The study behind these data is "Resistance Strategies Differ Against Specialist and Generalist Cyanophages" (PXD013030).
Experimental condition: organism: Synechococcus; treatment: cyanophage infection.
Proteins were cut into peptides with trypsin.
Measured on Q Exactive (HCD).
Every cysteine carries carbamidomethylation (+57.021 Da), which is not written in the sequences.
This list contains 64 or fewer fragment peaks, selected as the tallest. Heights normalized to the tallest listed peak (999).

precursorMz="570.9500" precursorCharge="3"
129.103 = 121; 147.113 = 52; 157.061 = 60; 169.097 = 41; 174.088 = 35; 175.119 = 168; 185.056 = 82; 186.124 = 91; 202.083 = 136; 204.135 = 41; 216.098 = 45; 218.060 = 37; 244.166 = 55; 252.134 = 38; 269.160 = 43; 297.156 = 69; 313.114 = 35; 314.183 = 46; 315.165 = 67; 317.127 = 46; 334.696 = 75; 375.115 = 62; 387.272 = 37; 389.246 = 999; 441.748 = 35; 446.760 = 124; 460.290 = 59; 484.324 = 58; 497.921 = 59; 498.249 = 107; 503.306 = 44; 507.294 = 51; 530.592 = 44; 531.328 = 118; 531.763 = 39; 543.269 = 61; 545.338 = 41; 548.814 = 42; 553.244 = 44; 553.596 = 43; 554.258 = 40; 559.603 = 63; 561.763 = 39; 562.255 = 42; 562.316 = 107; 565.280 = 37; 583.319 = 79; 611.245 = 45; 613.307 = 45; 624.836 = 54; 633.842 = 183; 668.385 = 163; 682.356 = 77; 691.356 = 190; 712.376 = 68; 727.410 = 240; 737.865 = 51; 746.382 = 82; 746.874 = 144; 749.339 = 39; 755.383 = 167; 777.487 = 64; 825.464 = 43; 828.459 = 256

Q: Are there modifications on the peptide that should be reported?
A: Yes, this peptide carries deamidation on N8.

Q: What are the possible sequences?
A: {"SNQDTCLN(deam)HRPIVR": "99%"}

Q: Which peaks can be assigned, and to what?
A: y1 (175.119), y3 (387.272), y4 (484.324), y6 (777.487), y6²⁺ (389.246), y7²⁺ (446.760), y8²⁺ (503.306), y9²⁺ (583.319), y10²⁺ (633.842), y11²⁺ (691.356), y12²⁺ (755.383), b2 (202.083), y10-H2O²⁺ (624.836), y11-H2O²⁺ (682.356), y12-H2O²⁺ (746.382), y12-NH3²⁺ (746.874), b2-NH3 (185.056), b3-NH3 (313.114), a2 (174.088), p-NH3³⁺ (565.280)

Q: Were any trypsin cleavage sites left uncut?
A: It has none.

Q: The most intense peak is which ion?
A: The signal at m/z 389.246 corresponds to y6²⁺, namely the last 6 residues (HRPIVR), charge 2+.

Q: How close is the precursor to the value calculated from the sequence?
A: The error is +0.8 ppm relative to the theoretical m/z of 570.9495.